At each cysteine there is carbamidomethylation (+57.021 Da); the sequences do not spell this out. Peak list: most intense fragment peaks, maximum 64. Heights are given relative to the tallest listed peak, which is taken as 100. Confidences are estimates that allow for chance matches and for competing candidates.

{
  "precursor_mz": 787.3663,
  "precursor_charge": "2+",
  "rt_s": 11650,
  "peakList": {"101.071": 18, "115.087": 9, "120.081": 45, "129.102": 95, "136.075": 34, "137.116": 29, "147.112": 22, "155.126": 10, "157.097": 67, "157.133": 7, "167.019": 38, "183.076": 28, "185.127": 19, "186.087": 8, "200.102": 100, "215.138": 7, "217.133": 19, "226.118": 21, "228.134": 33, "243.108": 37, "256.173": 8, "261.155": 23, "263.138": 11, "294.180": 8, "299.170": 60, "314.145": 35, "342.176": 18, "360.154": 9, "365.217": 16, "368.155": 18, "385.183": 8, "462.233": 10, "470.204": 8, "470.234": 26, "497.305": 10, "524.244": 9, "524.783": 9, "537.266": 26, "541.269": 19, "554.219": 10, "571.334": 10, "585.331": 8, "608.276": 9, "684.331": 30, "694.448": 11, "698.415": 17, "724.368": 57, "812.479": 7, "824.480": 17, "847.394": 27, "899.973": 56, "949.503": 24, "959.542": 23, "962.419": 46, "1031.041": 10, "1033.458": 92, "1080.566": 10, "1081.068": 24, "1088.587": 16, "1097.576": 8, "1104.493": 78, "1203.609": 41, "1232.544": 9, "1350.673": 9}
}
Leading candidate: (carb)-LANQAADYFGDAFK, almost certain, 99%
Modified residues: carbamylation on the N-terminus | Calculated mass: 1572.7209 Da | Mass error: -1.8 ppm | Protein match: Programmed cell death 6-interacting protein (PDCD6IP, Q8WUM4) | Residues: 216-229 | Species: Homo sapiens | Measured neutral mass: 1572.718 Da | Stretches of unproven order: G10-D11
Fragment annotation:
147.112: y1 +K
294.180: y2 +F
365.217: y3 +A
537.266: y5 +GD
684.331: y6 +F
847.394: y7 +Y
962.419: y8 +D
1033.458: y9 +A
1104.493: y10 +A
1232.544: y11 +Q
157.097: b1 +(carb)-L
228.134: b2 +A
342.176: b3 +N
470.234: b4 +Q
541.269: b5 +A
462.233: y4-H2O
524.244: b5-NH3
129.102: a1
186.087: int AN
200.102: int QA
243.108: int NQ
314.145: int ANQ
385.183: int ANQA
101.071: imm Q
120.081: imm F
136.075: imm Y

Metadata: This one is from Homo sapiens. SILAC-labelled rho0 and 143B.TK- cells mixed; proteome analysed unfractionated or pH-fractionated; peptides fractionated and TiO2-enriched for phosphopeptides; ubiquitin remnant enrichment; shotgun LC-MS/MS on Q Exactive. Recorded for this sample: material: cells; strain: 143B.TK- and its rho0 derivative (mixed); method: SILAC labelling, Q Exactive; silac mix: rho0 cells versus parental 143B.TK- cells; fraction: pH 8. The proteins were cleaved with trypsin. Precursors were fragmented using HCD.